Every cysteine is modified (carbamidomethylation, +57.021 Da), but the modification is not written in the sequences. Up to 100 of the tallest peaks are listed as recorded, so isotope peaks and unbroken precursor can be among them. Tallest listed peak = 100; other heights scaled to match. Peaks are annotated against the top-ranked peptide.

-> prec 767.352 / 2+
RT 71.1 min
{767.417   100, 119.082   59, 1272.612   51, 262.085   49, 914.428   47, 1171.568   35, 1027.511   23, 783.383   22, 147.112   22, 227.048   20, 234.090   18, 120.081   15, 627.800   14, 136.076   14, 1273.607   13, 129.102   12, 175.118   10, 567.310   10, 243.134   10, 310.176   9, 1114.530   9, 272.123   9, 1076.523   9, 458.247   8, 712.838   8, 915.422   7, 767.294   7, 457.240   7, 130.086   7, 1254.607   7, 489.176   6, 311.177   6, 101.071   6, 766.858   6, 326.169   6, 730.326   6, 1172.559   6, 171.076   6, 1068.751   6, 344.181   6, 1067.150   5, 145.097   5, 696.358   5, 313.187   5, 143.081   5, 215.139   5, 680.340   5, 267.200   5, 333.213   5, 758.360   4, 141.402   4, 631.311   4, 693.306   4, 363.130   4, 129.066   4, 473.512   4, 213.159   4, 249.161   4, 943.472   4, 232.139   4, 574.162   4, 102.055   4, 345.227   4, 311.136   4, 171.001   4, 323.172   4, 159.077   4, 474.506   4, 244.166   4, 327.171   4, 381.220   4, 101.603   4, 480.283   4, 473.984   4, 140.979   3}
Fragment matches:
y1: 147.112
y3: 333.213
y4: 480.283
y5: 567.310
y6: 696.358
y7: 783.383
y9: 1027.511
y10: 1114.530
y11: 1171.568
y12: 1272.612
b2: 262.085
b3: 363.130
y1-H2O: 129.102
y1-NH3: 130.086
y12-H2O: 1254.607
y12-H2O++: 627.800
b5-H2O: 489.176
a2: 234.090
internal TG: 159.077
immonium E: 102.055
immonium F: 120.081
y12 13C: 1273.607
Proposed peptides: {"TCTGSMLSESFSVK": "good"}
Modifications: only the fixed ones
Theoretical neutral mass: 1532.6851 Da
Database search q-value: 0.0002
Measured neutral mass: 1532.689 Da

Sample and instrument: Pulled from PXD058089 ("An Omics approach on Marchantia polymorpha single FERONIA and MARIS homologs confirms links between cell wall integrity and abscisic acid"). Sample species: Marchantia polymorpha. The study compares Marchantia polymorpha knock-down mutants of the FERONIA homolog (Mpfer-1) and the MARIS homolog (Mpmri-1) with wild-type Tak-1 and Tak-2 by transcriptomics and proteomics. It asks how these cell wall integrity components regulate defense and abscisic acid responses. Recorded for this sample: run type: fraction series; material: thallus with rhizoids; pooled conditions: Tak-1, Tak-2, Mpfer-1, Mpmri-1; extract: strong cation exchange fractionation; fraction: SCX fraction 6. Digested with trypsin. Which instrument and fragmentation? Q Exactive Plus and HCD.